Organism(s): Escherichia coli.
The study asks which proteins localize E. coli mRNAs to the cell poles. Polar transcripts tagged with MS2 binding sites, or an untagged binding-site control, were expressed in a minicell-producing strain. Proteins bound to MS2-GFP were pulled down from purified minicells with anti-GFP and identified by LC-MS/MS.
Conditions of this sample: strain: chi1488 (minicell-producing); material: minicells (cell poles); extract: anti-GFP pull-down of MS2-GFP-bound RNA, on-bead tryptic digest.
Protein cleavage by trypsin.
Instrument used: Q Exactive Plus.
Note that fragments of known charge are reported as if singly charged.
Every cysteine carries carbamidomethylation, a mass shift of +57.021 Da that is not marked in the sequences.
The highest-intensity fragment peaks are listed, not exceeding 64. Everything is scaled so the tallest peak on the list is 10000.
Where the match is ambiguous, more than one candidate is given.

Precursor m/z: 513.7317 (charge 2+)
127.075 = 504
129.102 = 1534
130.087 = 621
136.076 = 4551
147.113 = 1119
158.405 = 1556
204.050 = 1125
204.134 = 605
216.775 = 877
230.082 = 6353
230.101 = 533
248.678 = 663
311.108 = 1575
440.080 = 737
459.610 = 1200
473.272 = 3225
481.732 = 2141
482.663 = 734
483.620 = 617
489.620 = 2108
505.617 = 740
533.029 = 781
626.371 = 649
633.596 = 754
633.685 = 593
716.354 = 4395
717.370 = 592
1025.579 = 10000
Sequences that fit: {"YM[+15.9949]AGDPTAGK": "90%"}
Elemental formula: C43H67N11O16S | Theoretical neutral mass: 1025.4488 Da | Bond coverage: 4 of 9 | Species: Escherichia coli | Residues the ladder does not order: Y1-M2, A3-D5, P6-A8
Fragment ions:
127.075 = 504 (none)
129.102 = 1534 (y1-H2O+)
130.087 = 621 (y1-NH3+)
136.076 = 4551 (Y immonium)
147.113 = 1119 (y1+)
158.405 = 1556 (none)
204.050 = 1125 (none)
204.134 = 605 (y2+)
216.775 = 877 (none)
230.082 = 6353 (none)
230.101 = 533 (none)
248.678 = 663 (none)
311.108 = 1575 (b2+)
440.080 = 737 (none)
459.610 = 1200 (none)
473.272 = 3225 (y5+)
481.732 = 2141 (precursor-CH4SO++)
482.663 = 734 (none)
483.620 = 617 (none)
489.620 = 2108 (none)
505.617 = 740 (none)
533.029 = 781 (none)
626.371 = 649 (none)
633.596 = 754 (none)
633.685 = 593 (none)
716.354 = 4395 (y8+)
717.370 = 592 (none)
1025.579 = 10000 (none)